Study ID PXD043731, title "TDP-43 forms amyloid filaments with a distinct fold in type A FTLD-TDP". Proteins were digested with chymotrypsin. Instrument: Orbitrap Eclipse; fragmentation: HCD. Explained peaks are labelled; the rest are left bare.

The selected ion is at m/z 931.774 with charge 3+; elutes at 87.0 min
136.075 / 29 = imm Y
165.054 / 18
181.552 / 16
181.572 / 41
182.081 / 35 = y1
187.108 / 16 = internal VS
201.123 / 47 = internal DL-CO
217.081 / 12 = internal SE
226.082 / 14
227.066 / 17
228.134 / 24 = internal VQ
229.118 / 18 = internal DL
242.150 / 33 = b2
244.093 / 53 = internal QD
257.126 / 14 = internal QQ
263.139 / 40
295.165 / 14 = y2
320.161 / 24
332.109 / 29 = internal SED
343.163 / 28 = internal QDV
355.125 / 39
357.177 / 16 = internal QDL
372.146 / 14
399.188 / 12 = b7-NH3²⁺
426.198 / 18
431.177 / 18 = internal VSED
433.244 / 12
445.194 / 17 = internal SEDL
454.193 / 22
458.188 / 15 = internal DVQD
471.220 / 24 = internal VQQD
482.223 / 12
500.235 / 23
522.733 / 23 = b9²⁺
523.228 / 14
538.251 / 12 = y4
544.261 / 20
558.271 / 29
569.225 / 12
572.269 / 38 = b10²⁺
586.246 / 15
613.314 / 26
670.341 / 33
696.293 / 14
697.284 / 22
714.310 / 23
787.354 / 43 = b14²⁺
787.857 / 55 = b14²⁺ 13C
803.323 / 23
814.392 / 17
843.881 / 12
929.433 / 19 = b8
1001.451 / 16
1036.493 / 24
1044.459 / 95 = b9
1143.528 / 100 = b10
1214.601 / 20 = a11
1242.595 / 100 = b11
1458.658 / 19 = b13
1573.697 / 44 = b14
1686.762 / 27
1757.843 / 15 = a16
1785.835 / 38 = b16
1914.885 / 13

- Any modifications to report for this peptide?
  No, there is none to report.

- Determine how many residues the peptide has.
  Number of residues: 24.

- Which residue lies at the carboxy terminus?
  Tyrosine, Y.

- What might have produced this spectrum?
  LQGTREEDDVVSEDLVQQDVQDLY
Conf.: 99%

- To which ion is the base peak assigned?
  The annotation at m/z 1143.528 is b10, which stands for the first 10 residues (LQGTREEDDV), charge 1+.

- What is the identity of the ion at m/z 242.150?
  Peak m/z 242.150 -> b2: the first 2 residues (LQ), charge 1+.

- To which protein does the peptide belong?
  Annexin A6 (ANXA6, P08133), residues 162 to 185.